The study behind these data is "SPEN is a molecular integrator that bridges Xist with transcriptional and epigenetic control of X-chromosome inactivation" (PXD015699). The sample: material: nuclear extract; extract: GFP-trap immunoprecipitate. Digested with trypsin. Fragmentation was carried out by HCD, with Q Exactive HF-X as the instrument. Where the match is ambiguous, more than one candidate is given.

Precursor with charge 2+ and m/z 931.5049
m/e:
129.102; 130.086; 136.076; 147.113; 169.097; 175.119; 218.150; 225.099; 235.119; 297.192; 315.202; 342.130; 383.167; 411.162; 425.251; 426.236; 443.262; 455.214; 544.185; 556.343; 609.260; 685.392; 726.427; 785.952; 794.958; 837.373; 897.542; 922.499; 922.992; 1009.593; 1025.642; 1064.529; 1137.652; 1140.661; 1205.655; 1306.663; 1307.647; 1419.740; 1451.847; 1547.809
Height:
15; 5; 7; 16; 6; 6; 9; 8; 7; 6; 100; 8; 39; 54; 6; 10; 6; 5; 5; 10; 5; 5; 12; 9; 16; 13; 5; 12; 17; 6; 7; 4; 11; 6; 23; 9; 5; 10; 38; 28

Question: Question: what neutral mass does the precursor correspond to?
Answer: First m/z − 1.00728, then × 2: 1860.995 Da.

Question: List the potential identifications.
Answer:
* SADHPTLDKVLELQPAK (confident)

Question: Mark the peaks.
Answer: 129.102: y1-18, 130.086: y1-17, 147.113: y1, 169.097: int(PA), 218.150: y2, 235.119: int(HP), 297.192: y3-18, 315.202: y3, 383.167: a4, 411.162: b4, 425.251: y4-18, 426.236: y4-17, 443.262: y4, 556.343: y5, 609.260: b6, 685.392: y6, 726.427: y13(2+), 785.952: y14-18(2+), 794.958: y14(2+), 837.373: b8, 897.542: y8, 922.499: parent-18(2+), 922.992: parent-17(2+), 1025.642: y9, 1064.529: b10, 1140.661: y10, 1306.663: b12, 1419.740: b13, 1451.847: y13, 1547.809: b14